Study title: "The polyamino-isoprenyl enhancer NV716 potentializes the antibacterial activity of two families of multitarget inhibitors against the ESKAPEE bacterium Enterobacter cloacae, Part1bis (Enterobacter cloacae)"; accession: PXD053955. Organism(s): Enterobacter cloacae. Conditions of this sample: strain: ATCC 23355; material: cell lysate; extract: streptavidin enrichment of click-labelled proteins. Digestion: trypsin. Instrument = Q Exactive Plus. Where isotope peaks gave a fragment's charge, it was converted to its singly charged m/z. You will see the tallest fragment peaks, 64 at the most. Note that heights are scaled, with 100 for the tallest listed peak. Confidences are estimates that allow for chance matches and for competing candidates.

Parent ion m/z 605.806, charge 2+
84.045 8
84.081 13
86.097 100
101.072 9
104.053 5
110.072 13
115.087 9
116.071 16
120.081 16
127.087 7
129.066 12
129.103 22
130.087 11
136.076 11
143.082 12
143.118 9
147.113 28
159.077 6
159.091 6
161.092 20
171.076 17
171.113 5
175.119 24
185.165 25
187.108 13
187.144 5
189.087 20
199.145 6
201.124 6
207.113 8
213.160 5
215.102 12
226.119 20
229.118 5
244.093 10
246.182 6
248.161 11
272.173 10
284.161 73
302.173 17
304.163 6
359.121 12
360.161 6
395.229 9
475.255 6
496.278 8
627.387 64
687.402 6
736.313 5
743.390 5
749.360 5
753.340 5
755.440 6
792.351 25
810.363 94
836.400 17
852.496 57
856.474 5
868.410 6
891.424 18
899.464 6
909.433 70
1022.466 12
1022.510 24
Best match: AGDDPQPLIER, very high, 99%
PTMs: none
Theoretical neutral mass: 1209.5990 Da
Bond coverage: 7 of 10
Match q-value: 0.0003
Protein match: 2-oxoadipate dioxygenase/decarboxylase (HWQ14_16700, A0A7H8UGZ8)
Location: 365-375
Fragment matches: y1 at 175.12, y2 at 304.16, y5 at 627.39, y6 at 755.44, y7 at 852.50, b2 at 129.07, b3 at 244.09, b4 at 359.12, y8-H2O++ at 475.26, a2 at 101.07, Imm-E-H2O at 84.05, Imm-L/I at 86.10